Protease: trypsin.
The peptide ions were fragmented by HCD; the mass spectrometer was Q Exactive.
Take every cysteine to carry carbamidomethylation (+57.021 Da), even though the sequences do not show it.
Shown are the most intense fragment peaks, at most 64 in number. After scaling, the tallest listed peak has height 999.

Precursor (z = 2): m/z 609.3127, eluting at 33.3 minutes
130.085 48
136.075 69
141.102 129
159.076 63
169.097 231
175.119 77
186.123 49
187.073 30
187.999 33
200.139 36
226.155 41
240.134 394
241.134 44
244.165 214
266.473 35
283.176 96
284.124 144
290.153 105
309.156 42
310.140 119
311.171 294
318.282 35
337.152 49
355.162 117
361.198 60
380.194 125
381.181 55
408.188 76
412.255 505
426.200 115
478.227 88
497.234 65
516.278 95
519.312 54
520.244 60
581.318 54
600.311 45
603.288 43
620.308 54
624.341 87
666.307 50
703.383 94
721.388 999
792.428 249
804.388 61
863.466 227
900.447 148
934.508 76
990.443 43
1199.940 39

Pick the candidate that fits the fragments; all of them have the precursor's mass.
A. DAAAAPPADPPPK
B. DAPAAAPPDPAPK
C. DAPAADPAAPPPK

B
For the b and y ions, the match counts are 7 for A, 14 for B and 9 for C.

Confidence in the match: 0.99
Identified fragments: y2 at 244.165; y4 at 412.255; y6 at 624.341; y7 at 721.388; y7++ at 361.198; y8 at 792.428; y9 at 863.466; y10 at 934.508; y11++ at 516.278; b2 at 187.073; b3 at 284.124; b4 at 355.162; b5 at 426.200; b6 at 497.234; y1-NH3 at 130.085; y2-H2O at 226.155; y7-H2O at 703.383; b4-H2O at 337.152; b5-H2O at 408.188; a2 at 159.076; p-H2O++ at 600.311; internal AP-CO at 141.102; internal AP at 169.097; internal APA at 240.134; internal PPD at 310.140; internal APAA at 311.171; internal APPD at 381.181; internal PPDPA at 478.227